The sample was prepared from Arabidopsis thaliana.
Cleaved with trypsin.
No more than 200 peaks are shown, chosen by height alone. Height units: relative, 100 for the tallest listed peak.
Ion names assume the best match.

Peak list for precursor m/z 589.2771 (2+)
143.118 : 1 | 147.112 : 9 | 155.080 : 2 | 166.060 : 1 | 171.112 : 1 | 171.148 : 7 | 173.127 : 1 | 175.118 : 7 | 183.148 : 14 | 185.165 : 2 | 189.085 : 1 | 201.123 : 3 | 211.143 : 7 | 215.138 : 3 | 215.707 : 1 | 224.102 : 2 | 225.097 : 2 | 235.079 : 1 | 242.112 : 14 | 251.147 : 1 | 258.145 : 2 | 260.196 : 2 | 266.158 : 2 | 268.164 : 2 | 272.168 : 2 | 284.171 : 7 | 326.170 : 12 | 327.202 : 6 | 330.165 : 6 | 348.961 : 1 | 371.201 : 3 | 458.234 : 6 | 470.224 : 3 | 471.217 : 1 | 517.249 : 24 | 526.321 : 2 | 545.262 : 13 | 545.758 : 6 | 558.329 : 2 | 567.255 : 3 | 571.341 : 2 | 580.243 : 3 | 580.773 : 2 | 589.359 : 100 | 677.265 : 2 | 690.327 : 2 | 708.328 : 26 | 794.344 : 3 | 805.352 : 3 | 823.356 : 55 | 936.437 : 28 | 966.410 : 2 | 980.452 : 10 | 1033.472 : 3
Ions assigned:
147.112,y(1)
155.080,int(GP)
183.148,int(PL-28)
211.143,int(PL)
224.102,b(3)-18
225.097,int(SH)
242.112,b(3)
266.158,y(2)-18
268.164,int(GPL)
284.171,y(2)
326.170,int(PLD)
371.201,y(3)
458.234,y(4)
470.224,b(5)
517.249,y(9)^2
545.262,y(5)
708.328,y(6)
823.356,y(7)
936.437,y(8)
Best match: SGPLDYSSSHK [99%]
Modified residues: none
Formula: C50H76N14O19
Monoisotopic mass: 1176.5411 Da
Mass error: -1.2 ppm
Cleavages seen: 9 of 10
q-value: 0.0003
Observed mass: 1176.540 Da